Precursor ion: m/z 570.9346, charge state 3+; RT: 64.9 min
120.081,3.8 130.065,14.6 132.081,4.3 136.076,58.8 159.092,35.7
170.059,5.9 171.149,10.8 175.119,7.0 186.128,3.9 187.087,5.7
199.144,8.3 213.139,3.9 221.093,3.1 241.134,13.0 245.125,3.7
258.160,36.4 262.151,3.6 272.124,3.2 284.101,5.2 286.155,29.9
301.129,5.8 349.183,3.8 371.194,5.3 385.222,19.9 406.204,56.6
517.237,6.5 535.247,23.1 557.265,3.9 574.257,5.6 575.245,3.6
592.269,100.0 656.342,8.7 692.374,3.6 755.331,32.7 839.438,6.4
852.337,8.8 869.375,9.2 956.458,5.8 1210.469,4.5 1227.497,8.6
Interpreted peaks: imm. Y at 136.08, imm. W at 159.09, VV-CO internal at 171.15, y1+ at 175.12, VV internal at 199.14, YG internal at 221.09, y2-NH3+ at 245.13, a2+ at 258.16, y2+ at 262.15, VGD internal at 272.12, b2+ at 286.16, WN internal at 301.13, y3+ at 349.18, VVGD internal at 371.19, b3+ at 385.22, y4+ at 406.20, y5-H2O+ at 517.24, y5+ at 535.25, y6-H2O+ at 574.26, y6-NH3+ at 575.25, y6+ at 592.27, b6+ at 656.34, y7+ at 755.33, y8+ at 869.38, b8+ at 956.46, y11-NH3+ at 1210.47, y11+ at 1227.50
Best match: WVVVGDWNYGEGSSR, probability 99%
Molecular formula: C77H107N21O24
Precursor mass error: +1.3 ppm
Matched intensity: 86%
Bonds covered: 12 of 14
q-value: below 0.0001
Measured neutral mass: 1709.782 Da
Order not fixed by the main ion series: W1-V2, G5-D6

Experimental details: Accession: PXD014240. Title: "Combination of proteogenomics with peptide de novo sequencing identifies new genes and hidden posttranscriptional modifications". Species of origin: Sordaria macrospora. Experimental condition: strain: R19027 (wild type); genotype: wild type; genome: PRJNA391581; material: mycelium; time: 7 days; medium: BMM liquid medium; method: trypsin digestion, pH 8. Peptides were produced with trypsin as the protease.